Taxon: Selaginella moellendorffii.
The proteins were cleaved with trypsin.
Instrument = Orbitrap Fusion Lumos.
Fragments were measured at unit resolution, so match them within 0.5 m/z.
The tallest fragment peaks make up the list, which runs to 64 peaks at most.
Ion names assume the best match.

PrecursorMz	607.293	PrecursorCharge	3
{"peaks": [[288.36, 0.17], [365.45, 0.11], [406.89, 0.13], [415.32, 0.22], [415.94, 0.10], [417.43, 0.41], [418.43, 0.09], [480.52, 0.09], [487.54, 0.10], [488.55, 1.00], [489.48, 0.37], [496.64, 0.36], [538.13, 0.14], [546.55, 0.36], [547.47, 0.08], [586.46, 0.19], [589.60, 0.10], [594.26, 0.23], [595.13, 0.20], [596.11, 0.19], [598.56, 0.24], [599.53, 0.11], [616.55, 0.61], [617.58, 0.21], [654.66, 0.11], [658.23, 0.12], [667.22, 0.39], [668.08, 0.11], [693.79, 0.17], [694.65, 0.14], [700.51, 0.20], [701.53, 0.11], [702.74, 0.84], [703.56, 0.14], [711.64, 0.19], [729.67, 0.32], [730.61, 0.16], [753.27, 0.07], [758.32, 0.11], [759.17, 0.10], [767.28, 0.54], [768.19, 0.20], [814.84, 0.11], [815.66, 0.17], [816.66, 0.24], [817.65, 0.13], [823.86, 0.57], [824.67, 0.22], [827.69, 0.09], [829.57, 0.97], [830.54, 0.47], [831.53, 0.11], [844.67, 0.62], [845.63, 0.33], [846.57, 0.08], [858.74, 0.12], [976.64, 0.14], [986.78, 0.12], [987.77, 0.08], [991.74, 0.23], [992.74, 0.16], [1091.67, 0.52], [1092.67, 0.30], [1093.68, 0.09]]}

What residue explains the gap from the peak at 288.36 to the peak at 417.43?
The separation is 129.07, consistent with glutamate (E) at residue mass 129.04.

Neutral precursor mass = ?
1818.857 Da, found by subtracting 1.00728 from the m/z and multiplying the difference by 3.

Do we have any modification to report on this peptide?
No reportable modification.

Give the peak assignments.
288.36 is y2+ | 417.43 is y3+ | 488.55 is y4+ | 616.55 is y5+ | 729.67 is y6+ | 365.45 is y6++ | 844.67 is y7+ | 991.74 is y8+ | 496.64 is y8++ | 586.46 is b5+ | 700.51 is b6+ | 829.57 is b7+ | 415.32 is b7++ | 976.64 is b8+ | 1091.67 is b9+ | 546.55 is b9++ | 667.22 is b11++ | 702.74 is b12++ | 767.28 is b13++ | 823.86 is b14++ | 598.56 is y5-H2O+ | 711.64 is y6-H2O+ | 658.23 is b11-H2O++ | 418.43 is y3+ iso1 | 489.48 is y4+ iso1 | 617.58 is y5+ iso1 | 701.53 is b6+ iso1 | 730.61 is y6+ iso1 | 830.54 is b7+ iso1 | 845.63 is y7+ iso1 | 992.74 is y8+ iso1 | 1092.67 is b9+ iso1

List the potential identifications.
HVSDFNEFDLQAELR (0.99)

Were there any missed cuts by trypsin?
No site was missed.

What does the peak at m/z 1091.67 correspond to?
Peak at m/z 1091.67, assigned b9+: the first 9 residues (HVSDFNEFD), charge 1+.